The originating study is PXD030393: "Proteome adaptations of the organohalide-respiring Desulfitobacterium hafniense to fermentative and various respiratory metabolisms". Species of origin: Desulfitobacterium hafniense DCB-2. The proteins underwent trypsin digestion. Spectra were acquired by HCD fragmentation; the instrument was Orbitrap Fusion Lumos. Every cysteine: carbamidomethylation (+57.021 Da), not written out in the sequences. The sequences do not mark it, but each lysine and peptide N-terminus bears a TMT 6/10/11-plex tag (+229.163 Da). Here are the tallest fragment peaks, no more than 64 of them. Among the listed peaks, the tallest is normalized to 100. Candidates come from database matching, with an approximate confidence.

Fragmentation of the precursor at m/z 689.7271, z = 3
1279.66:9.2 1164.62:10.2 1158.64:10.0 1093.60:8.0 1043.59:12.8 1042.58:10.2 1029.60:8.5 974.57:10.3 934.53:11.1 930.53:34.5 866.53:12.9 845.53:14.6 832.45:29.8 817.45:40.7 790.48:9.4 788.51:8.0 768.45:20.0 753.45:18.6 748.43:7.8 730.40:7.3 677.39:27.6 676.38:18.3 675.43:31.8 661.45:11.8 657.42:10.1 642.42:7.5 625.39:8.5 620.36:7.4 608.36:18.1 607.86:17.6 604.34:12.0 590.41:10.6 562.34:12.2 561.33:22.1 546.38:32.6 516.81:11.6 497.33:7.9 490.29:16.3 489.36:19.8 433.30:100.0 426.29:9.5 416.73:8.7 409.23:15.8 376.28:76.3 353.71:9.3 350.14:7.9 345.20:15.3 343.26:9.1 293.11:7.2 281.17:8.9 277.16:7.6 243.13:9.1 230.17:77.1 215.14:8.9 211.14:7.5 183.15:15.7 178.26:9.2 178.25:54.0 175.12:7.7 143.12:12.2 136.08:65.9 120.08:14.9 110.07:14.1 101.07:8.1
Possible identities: {"M(+15.99)LAQQLYEGIELGK": "99%"}
Modified residues: oxidation on M1; Monoisotopic mass: 2066.1488 Da; Precursor mass error: +5.2 ppm; Matched intensity: 58%; Bond coverage: 11 of 13; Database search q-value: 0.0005; Order not shown by the fragments: M1-L2
Assigned peaks: {"y2+": 433.30, "intact tag": 230.17, "y1+": 376.28, "Y immonium": 136.08, "b5+": 817.45, "b6+": 930.53, "y3+": 546.38, "y4+": 675.43, "b3+": 561.33, "b5-CH4SO+": 753.45, "b2+": 490.29, "y6+": 845.53, "b6-CH4SO+": 866.53, "y7+": 974.57, "y4-H2O+": 657.42, "b8-CH4SO+": 1158.64, "b2-CH4SO+": 426.29, "b9+": 1279.66, "int. IE": 243.13, "int. IE-CO": 215.14, "b4-CH4SO+": 625.39, "b7-CH4SO+": 1029.60, "Q immonium": 101.07, "y5+": 788.51, "b7+": 1093.60, "int. YEG": 350.14, "b3-CH4SO+": 497.33, "int. LY": 277.16, "int. YE": 293.11}